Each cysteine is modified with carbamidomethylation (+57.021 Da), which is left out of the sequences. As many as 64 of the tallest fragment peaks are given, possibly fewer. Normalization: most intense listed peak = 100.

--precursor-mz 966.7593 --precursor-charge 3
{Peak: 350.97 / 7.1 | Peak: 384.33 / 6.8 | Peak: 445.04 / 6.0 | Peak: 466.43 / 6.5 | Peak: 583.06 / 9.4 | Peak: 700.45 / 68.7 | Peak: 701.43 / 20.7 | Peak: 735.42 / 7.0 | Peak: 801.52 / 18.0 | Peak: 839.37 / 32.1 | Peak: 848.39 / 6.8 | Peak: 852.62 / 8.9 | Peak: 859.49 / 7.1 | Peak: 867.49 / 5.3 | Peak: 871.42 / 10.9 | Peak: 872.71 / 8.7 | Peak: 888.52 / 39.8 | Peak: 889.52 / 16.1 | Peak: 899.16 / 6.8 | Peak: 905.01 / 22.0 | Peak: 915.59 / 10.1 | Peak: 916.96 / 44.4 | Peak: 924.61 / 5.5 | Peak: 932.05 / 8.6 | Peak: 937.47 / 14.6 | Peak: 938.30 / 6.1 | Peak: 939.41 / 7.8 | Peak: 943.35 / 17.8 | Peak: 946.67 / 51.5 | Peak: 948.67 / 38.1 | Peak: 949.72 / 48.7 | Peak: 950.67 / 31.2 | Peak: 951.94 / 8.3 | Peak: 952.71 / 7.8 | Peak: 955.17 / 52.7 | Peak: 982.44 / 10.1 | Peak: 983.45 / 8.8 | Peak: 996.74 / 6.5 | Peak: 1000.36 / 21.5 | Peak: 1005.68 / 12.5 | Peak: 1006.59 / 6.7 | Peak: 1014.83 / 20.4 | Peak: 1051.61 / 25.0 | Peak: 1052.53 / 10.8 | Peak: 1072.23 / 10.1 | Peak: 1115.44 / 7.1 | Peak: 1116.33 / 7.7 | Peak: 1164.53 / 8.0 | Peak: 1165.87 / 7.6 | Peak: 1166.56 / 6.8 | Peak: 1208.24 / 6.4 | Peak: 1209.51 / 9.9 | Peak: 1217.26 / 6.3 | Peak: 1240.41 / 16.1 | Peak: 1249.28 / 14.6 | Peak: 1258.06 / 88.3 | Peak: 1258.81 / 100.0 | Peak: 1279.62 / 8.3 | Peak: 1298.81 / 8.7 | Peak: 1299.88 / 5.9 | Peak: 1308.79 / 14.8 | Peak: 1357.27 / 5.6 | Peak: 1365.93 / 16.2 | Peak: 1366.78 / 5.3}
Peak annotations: y3 at 466.43 | y5 at 700.45 | y5++ at 350.97 | y6 at 801.52 | y7 at 888.52 | y7++ at 445.04 | y8 at 1051.61 | y9 at 1164.53 | y9++ at 583.06 | y10 at 1279.62 | y17++ at 949.72 | y18++ at 1014.83 | y19++ at 1072.23 | y20++ at 1115.44 | y22++ at 1209.51 | y23++ at 1258.06 | y23+++ at 839.37 | y24++ at 1308.79 | y25++ at 1365.93 | y26+++ at 943.35 | b4 at 384.33 | b9 at 871.42 | b10 at 1000.36 | b19++ at 924.61 | b24++ at 1217.26 | b25++ at 1298.81 | y23-H2O++ at 1249.28 | b10-H2O at 982.44 | b19-H2O++ at 915.59 | b24-H2O++ at 1208.24 | y5 M+1 at 701.43 | y7 M+1 at 889.52 | y8 M+1 at 1052.53
Likeliest peptide: APNTPSTSDEPSSSSSSDLYSTPHYQR - 0.99
Monoisotopic mass: 2897.2588 Da; Intensity explained: 53%; Bonds covered: 17 of 26; Source protein: Negative regulator of sporulation MDS3 (MDS3, P53094); Species: Saccharomyces cerevisiae; Precursor neutral mass: 2897.256 Da; Order taken from the database: S6-T7, P11-S17, P23-H24, Q26-R27

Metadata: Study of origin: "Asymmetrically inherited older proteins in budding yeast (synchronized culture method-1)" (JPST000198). Taxon: Saccharomyces cerevisiae. Sample conditions: material: mother cells; treatment: alpha-factor synchronization; time: one cell cycle after G1 release; fraction: fraction 5. Enzymatic digestion was performed using trypsin. MS instrument: LTQ Orbitrap. Expect fragment mass errors of up to 0.5 m/z.